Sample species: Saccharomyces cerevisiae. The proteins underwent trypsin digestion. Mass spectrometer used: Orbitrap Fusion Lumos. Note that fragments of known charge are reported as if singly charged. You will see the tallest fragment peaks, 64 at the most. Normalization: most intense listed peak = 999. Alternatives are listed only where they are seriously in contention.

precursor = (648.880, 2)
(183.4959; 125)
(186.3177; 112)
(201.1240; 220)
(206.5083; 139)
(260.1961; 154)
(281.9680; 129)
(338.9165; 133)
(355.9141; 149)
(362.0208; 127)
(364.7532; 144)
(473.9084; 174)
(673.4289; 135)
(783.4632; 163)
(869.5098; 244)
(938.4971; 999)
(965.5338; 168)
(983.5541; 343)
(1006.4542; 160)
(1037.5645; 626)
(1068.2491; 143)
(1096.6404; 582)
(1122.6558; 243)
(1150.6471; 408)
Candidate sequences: {"SILNFLIDVLK, carrying a sodium ion in place of a proton (+21.982 Da) at an undetermined site": 0.90}
Source protein: Coatomer subunit gamma (SEC21, P32074)
Protein's organism: Saccharomyces cerevisiae
Precursor neutral mass: 1295.745 Da
Peaks accounted for:
(183.4959; 125) ?
(186.3177; 112) ?
(201.1240; 220) b2
(206.5083; 139) ?
(260.1961; 154) y2
(281.9680; 129) ?
(338.9165; 133) ?
(355.9141; 149) ?
(362.0208; 127) ?
(364.7532; 144) ?
(473.9084; 174) ?
(673.4289; 135) ?
(783.4632; 163) ?
(869.5098; 244) y7
(938.4971; 999) b8
(965.5338; 168) ?
(983.5541; 343) y8
(1006.4542; 160) ?
(1037.5645; 626) b9
(1068.2491; 143) ?
(1096.6404; 582) y9
(1122.6558; 243) a10
(1150.6471; 408) b10